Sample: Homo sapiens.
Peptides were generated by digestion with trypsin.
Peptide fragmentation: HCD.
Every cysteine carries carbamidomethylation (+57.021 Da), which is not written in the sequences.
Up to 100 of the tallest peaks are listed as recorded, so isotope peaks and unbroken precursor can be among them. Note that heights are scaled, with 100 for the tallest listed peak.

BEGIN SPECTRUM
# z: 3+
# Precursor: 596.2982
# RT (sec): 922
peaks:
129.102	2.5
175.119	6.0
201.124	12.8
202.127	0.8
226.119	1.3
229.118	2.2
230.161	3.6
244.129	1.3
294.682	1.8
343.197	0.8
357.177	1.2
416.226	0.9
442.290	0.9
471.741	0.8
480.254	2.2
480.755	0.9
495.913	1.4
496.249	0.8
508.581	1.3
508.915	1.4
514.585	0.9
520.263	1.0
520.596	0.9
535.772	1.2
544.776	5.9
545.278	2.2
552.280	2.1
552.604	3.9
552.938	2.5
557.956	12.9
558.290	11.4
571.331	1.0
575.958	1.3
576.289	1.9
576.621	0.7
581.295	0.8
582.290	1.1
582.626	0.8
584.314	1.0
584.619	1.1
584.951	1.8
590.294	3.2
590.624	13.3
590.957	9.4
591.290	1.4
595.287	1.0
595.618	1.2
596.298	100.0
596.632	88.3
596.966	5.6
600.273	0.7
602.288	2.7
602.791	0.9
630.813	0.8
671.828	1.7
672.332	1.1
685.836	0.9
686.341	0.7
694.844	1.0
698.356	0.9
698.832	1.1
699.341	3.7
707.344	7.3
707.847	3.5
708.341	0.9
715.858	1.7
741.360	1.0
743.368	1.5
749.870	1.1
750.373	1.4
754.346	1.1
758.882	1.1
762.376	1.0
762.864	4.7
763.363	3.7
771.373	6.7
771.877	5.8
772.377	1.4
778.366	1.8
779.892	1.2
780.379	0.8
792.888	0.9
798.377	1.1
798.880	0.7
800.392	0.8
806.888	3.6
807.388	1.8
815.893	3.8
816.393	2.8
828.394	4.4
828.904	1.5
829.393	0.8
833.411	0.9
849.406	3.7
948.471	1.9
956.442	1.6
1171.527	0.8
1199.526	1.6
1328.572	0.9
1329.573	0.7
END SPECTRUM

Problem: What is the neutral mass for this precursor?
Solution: First m/z − 1.00728, then × 3: 1785.873 Da.

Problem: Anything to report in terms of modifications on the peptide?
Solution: None.

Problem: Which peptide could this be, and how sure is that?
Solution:
- DLQARDEQNEEKRR	0.99

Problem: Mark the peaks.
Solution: 175.119 is y1, 201.124 is a2, 202.127 is a2 isotope, 229.118 is b2, 230.161 is y3++, 294.682 is y4++, 357.177 is b3, 416.226 is y6++, 442.290 is y3-NH3, 471.741 is y7-NH3++, 480.254 is y7++, 480.755 is y7++ isotope, 520.263 is y12+++, 520.596 is y12+++ isotope, 535.772 is y8-H2O++, 544.776 is y8++, 545.278 is y8++ isotope, 557.956 is y13+++, 558.290 is y13+++ isotope, 571.331 is y4-NH3, 584.314 is b5, 590.294 is parent-H2O+++, 590.624 is parent-NH3+++, 590.957 is parent-NH3+++ isotope, 591.290 is parent-NH3+++ 2nd isotope, 596.298 is parent+++, 596.632 is parent+++ isotope, 596.966 is parent+++ 2nd isotope, 600.273 is b10++, 602.288 is y9++, 602.791 is y9++ isotope, 671.828 is y10-NH3++, 672.332 is y10-NH3++ isotope, 699.341 is b6, 707.344 is y11-NH3++, 707.847 is y11-NH3++ isotope, 715.858 is y11++, 771.373 is y12-NH3++, 771.877 is y12-NH3++ isotope, 772.377 is y12-NH3++ 2nd isotope, 779.892 is y12++, 798.377 is b13-NH3++, 798.880 is b13-NH3++ isotope, 806.888 is b13++, 807.388 is b13++ isotope, 956.442 is b8, 1171.527 is a10, 1199.526 is b10, 1328.572 is b11, 1329.573 is b11 isotope